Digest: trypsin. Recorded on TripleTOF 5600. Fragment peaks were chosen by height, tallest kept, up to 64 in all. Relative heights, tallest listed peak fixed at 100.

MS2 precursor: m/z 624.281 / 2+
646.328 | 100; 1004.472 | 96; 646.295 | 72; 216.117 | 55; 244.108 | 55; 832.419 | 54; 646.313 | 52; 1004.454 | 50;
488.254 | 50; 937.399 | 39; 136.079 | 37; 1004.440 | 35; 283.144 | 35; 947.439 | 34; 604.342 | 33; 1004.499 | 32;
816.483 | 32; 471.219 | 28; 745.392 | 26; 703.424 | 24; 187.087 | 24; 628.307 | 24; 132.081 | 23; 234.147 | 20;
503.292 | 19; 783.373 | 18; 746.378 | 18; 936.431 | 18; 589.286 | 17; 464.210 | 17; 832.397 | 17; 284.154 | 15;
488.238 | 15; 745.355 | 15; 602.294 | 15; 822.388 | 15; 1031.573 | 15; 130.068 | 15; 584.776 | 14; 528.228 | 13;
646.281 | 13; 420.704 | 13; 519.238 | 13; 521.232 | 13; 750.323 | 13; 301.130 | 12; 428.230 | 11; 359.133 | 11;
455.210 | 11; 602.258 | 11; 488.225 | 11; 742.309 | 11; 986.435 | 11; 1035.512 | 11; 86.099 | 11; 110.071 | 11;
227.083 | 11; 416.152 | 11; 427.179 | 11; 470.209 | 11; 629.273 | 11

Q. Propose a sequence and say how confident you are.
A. GWGDSVGTPSER 0.99

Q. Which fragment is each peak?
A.
| m/z | ion |
|---|---|
| 488.254 | y(4) |
| 589.286 | y(5) +T |
| 646.313 | y(6) +G |
| 745.392 | y(7) +V |
| 832.419 | y(8) +S |
| 947.439 | y(9) +D |
| 1004.472 | y(10) +G |
| 244.108 | b(2) +GW |
| 301.130 | b(3) +G |
| 416.152 | b(4) +D |
| 602.258 | b(6) +SV |
| 471.219 | y(4)-NH3 |
| 628.307 | y(6)-H2O |
| 986.435 | y(10)-H2O |
| 742.309 | b(8)-H2O |
| 216.117 | a(2) |
| 359.133 | int. WGD |

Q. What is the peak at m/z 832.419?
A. That peak, m/z 832.419, is y(8): the last 8 residues (SVGTPSER), charge 1+.

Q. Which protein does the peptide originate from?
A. Lysophosphatidylserine lipase ABHD12 (ABHD12, Q8N2K0), residues 207 to 218.